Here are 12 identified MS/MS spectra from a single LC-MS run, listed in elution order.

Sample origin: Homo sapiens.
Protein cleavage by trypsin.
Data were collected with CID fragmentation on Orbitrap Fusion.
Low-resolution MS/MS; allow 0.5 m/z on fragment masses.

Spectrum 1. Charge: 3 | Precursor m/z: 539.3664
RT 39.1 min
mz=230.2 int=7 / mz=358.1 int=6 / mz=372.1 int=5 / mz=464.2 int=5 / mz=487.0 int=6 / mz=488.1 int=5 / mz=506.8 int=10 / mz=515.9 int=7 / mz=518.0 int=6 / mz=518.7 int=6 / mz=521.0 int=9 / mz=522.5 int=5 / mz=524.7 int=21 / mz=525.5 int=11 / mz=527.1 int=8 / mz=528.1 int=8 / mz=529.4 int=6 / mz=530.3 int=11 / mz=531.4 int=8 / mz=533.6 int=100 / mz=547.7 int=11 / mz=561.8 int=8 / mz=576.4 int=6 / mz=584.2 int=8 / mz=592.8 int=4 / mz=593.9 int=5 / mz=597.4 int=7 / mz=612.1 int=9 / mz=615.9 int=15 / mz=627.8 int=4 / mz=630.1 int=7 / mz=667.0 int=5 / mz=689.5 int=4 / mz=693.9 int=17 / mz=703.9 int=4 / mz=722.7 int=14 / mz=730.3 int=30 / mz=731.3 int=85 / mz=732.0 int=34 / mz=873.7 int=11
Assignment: (+229.16)-RK(+229.16)PSIVTK(+229.16)
P(correct): 0.95
Fragment matches: 464.2 b4++; 521.0 b5++; 533.6 prec-H2O+++; 576.4 y3; 612.1 b7-H2O++; 615.9 y7++; 689.5 y4; 873.7 y6

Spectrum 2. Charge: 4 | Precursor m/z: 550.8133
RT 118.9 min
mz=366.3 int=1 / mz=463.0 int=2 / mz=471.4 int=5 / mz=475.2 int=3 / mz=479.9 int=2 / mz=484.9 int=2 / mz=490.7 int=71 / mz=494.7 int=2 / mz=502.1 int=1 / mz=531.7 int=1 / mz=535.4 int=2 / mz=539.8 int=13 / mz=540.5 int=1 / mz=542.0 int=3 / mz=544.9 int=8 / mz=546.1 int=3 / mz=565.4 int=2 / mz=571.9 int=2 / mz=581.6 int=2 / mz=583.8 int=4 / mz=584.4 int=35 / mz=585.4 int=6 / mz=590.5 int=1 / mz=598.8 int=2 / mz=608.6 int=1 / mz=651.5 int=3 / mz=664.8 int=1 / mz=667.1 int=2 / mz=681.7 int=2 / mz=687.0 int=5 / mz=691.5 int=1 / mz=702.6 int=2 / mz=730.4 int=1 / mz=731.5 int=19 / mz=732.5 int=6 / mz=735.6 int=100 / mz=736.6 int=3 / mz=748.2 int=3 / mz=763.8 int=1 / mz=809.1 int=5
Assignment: (+229.16)-VAALFPALRPGGFQAHYR
P(correct): 0.90
Fragment matches: 471.4 b3; 475.2 y3; 490.7 y13+++; 539.8 y14+++; 584.4 b4; 585.4 b4 isotope; 651.5 y11++; 687.0 y12++; 731.5 b5; 732.5 b5 isotope; 735.6 y13++; 809.1 y14++

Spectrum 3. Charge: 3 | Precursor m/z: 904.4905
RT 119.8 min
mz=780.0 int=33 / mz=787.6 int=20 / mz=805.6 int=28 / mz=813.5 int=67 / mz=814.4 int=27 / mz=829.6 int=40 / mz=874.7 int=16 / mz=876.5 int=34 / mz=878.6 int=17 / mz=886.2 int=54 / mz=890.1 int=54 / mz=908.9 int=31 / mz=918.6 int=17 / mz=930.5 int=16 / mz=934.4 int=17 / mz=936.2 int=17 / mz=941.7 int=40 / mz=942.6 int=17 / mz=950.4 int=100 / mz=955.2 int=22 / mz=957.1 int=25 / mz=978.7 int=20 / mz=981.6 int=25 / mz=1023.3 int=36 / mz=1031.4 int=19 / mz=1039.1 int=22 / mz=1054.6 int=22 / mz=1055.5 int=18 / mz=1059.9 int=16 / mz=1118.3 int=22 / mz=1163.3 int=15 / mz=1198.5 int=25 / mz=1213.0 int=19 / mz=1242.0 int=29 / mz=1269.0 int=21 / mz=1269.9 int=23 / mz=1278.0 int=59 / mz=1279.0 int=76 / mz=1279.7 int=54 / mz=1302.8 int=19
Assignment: (+229.16)-STFNYRPGAFSTVLQPSNQVLR
P(correct): 0.90
Fragment matches: 780.0 b12++; 813.5 y7; 814.4 y7 isotope; 829.6 b13++; 886.2 b14++; 941.7 y8; 942.6 y8 isotope; 950.4 b15++; 981.6 b6-NH3; 1054.6 y9; 1055.5 y9 isotope; 1163.3 b19++; 1198.5 y21++; 1213.0 b20++

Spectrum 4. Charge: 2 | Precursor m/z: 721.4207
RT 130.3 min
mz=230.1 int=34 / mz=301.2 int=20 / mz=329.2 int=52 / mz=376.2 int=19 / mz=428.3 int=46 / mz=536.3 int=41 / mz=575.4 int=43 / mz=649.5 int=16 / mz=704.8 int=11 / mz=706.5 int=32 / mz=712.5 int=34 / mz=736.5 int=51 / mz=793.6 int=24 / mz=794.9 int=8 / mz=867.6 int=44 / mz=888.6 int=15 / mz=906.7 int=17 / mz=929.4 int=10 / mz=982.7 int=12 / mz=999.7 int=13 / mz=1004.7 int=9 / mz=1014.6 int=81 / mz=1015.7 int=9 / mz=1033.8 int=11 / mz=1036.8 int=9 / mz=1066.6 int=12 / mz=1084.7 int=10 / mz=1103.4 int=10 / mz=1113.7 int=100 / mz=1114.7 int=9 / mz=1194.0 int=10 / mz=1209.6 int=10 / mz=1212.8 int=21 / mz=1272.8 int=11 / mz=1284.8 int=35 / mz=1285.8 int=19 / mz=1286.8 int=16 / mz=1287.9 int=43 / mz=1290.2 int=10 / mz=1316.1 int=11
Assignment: (+229.16)-VVFMSLC(+57.02)K(+229.16)
P(correct): 0.99
Fragment matches: 301.2 a1; 329.2 b1; 376.2 y1; 428.3 b2; 536.3 y2; 575.4 b3; 649.5 y3; 706.5 b4; 712.5 prec-H2O++; 736.5 y4; 793.6 b5; 867.6 y5; 888.6 b6-H2O; 906.7 b6; 1014.6 y6; 1015.7 y6 isotope; 1066.6 b7; 1113.7 y7; 1114.7 y7 isotope

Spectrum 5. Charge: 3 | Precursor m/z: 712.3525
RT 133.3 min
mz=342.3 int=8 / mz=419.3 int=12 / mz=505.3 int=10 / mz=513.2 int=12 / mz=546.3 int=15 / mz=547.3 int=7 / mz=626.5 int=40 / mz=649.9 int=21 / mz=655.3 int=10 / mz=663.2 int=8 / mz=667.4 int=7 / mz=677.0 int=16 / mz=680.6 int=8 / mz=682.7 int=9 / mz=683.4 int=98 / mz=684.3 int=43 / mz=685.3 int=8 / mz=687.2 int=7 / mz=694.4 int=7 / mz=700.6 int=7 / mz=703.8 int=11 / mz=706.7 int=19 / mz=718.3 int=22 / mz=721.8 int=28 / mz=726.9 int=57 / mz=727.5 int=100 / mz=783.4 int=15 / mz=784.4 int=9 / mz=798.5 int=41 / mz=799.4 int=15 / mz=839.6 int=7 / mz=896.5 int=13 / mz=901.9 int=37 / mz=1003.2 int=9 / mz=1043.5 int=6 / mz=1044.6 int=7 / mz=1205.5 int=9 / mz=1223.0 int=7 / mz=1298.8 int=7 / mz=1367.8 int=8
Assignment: (+229.16)-C(+57.02)GVHPGPGTFLFMGWSR
P(correct): 0.90
Fragment matches: 342.3 b4++; 419.3 b6++ or a2; 505.3 y4; 546.3 b3; 547.3 b3 isotope; 649.9 y11++; 655.3 a4; 677.0 b11++; 683.4 b4; 684.3 b4 isotope; 706.7 prec-H2O+++; 726.9 y13++; 783.4 y6; 784.4 y6 isotope; 896.5 y7; 1043.5 y8; 1298.8 y11

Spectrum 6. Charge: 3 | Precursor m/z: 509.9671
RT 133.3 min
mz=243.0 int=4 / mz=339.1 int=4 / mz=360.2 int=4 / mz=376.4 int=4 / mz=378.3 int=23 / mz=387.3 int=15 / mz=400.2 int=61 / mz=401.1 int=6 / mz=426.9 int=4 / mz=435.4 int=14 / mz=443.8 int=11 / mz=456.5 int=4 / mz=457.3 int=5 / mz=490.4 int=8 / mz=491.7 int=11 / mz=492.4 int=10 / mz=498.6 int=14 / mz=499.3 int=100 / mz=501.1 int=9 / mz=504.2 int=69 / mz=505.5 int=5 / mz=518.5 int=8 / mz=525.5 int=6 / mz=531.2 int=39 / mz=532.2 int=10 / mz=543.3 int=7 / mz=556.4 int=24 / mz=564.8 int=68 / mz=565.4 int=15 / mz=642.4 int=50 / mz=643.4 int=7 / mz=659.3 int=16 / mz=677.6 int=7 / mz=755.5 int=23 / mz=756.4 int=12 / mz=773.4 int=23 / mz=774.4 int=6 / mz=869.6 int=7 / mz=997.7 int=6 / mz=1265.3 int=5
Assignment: (+229.16)-LLSVLNQMPQR
P(correct): 0.99
Fragment matches: 378.3 b5++; 387.3 y6++; 400.2 y3; 401.1 y3 isotope; 435.4 b6++; 443.8 y7++; 456.5 b2; 490.4 b7-H2O++; 499.3 b7++; 504.2 prec-H2O+++; 531.2 y4; 532.2 y4 isotope; 543.3 b3; 564.8 b8++; 642.4 b4; 643.4 b4 isotope; 659.3 y5; 677.6 b10++; 755.5 b5; 756.4 b5 isotope; 773.4 y6; 774.4 y6 isotope; 869.6 b6; 997.7 b7

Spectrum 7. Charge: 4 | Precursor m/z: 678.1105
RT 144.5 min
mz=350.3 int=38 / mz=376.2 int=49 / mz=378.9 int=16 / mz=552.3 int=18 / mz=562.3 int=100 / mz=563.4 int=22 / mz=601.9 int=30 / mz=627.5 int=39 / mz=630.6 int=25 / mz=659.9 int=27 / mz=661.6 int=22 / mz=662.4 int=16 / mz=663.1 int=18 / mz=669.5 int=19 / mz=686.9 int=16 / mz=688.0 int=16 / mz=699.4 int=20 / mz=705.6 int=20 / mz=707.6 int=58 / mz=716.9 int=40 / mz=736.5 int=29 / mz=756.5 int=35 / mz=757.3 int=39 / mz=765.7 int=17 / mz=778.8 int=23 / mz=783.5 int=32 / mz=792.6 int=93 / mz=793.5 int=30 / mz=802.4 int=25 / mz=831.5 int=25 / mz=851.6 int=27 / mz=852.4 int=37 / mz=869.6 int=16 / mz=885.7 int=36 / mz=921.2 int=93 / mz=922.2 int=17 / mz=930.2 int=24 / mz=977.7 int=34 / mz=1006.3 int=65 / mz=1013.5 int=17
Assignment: (+229.16)-VRPQNWQDC(+57.02)VAWALGHWK(+229.16)
P(correct): 0.99
Fragment matches: 350.3 y3++; 376.2 y1; 378.9 y4++; 562.3 y2; 563.4 y2 isotope; 627.5 b8++; 699.4 y3; 707.6 b9++; 716.9 b16+++; 756.5 y4; 757.3 b10++; 778.8 b17+++; 792.6 b11++; 869.6 y5; 885.7 b12++; 921.2 b13++; 977.7 b14++; 1006.3 b15++

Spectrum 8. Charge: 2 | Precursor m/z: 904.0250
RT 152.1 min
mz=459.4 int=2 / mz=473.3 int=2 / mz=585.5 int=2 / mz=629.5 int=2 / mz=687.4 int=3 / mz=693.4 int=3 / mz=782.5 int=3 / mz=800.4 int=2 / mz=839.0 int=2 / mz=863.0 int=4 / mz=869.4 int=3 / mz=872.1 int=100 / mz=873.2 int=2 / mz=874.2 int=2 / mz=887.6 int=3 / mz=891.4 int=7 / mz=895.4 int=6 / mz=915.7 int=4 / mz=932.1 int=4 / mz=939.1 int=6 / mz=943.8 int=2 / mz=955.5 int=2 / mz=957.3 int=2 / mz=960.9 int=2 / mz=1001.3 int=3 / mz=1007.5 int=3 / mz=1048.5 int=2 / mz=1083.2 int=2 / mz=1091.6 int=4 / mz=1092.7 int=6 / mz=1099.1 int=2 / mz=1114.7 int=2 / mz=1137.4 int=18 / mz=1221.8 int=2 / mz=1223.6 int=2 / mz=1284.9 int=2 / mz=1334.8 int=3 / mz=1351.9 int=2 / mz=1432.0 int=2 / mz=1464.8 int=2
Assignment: (+229.16)-GWLTISNIGIM(+15.99)K(+229.16)
P(correct): 0.90
Fragment matches: 473.3 b2; 687.4 b4; 693.4 y4; 782.5 b5-H2O; 869.4 b6-H2O; 887.6 b6; 1007.5 y7; 1114.7 b8; 1284.9 b10; 1334.8 y10

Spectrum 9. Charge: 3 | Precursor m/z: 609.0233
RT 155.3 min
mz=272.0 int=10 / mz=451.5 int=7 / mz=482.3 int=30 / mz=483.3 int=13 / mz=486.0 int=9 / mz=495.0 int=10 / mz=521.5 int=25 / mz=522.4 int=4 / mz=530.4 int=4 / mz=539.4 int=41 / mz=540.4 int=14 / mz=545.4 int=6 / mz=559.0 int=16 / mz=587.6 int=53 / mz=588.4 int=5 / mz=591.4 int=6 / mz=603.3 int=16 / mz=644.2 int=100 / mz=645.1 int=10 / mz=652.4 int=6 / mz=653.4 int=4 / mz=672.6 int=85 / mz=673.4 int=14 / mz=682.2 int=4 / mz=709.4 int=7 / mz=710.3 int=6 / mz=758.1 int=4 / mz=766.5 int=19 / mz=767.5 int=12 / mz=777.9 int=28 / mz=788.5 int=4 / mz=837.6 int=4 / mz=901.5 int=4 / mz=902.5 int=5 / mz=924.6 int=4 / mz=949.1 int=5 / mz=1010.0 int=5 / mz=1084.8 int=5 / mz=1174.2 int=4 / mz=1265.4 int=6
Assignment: (+229.16)-LAMATALSAGGLGPLPR
P(correct): 0.99
Fragment matches: 272.0 y2; 482.3 y4; 486.0 b8-H2O++; 495.0 b8++; 521.5 b9-H2O++; 530.4 b9++; 539.4 y5; 540.4 y5 isotope; 545.4 b3; 559.0 b10++; 587.6 b11++; 603.3 prec-H2O+++; 644.2 b12++; 652.4 y6; 672.6 b13++; 709.4 y7; 766.5 y8; 767.5 y8 isotope; 777.9 b15++; 788.5 b6; 837.6 y9; 901.5 b7; 924.6 y10

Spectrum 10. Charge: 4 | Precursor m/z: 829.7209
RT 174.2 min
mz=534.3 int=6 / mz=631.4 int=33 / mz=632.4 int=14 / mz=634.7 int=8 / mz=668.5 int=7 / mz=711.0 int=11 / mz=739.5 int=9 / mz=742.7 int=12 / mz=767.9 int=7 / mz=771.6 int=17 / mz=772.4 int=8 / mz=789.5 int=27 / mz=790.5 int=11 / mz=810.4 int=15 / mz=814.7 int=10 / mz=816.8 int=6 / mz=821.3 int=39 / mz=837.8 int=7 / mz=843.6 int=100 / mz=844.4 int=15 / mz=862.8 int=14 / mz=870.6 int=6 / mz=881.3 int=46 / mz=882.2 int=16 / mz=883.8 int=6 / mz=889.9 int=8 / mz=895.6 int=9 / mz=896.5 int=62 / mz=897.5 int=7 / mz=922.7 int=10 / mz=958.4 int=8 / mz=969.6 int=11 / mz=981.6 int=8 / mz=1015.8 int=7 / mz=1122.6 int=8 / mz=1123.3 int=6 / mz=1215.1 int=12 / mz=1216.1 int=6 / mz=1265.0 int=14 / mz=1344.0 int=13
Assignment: (+229.16)-VTLTSPWPRPLPWPGNTLGQVGTPGTK(+229.16)
P(correct): 0.90
Fragment matches: 534.3 y3; 631.4 y4; 632.4 y4 isotope; 634.7 b9++; 739.5 b11++; 771.6 y6-H2O; 789.5 y6; 790.5 y6 isotope; 862.8 y22+++ or y15-H2O++; 870.6 y7-H2O; 881.3 b13++; 958.4 b15++; 1215.1 b20++

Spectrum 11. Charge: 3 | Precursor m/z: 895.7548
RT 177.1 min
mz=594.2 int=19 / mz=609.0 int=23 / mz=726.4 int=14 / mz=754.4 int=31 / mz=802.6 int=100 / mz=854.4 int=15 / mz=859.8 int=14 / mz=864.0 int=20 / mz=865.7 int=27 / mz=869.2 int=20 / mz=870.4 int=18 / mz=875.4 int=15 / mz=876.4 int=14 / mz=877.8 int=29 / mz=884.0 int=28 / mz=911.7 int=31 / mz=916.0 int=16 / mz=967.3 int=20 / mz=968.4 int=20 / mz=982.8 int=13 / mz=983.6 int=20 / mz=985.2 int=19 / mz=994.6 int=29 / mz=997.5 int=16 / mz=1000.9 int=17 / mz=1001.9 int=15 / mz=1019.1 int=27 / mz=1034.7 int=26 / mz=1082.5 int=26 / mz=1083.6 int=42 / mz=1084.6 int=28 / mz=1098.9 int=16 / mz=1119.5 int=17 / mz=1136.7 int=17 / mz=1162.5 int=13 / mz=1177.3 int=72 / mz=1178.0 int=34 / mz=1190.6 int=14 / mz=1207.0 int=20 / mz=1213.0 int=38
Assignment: (+229.16)-FTTM(+15.99)PFLFC(+57.02)NVNDVC(+57.02)NFASR
P(correct): 0.90
Fragment matches: 594.2 y5; 726.4 b4; 754.4 y6; 802.6 b11++; 968.4 y8; 1082.5 y9; 1083.6 b7; 1084.6 b7 isotope; 1177.3 b17++; 1213.0 b18++

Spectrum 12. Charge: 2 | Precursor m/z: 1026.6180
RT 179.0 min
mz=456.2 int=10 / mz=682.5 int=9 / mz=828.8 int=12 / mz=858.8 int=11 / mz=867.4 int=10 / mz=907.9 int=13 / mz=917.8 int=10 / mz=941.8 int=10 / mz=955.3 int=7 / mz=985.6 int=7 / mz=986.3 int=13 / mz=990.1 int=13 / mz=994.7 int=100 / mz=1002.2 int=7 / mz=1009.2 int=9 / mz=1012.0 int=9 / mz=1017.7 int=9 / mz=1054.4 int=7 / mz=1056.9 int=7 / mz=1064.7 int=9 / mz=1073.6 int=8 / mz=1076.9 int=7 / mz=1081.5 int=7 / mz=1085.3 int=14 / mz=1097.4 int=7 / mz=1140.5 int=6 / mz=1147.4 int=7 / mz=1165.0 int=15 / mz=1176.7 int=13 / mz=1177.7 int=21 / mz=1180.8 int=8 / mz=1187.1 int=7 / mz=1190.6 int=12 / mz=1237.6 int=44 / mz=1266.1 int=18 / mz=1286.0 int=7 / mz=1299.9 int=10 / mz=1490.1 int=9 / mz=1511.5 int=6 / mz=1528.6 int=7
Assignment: (+229.16)-LIILANGGPQALVQIM(+15.99)R
P(correct): 0.90
Fragment matches: 456.2 b2; 682.5 b4; 867.4 b6; 1017.7 prec-H2O++; 1054.4 y9-NH3; 1490.1 b13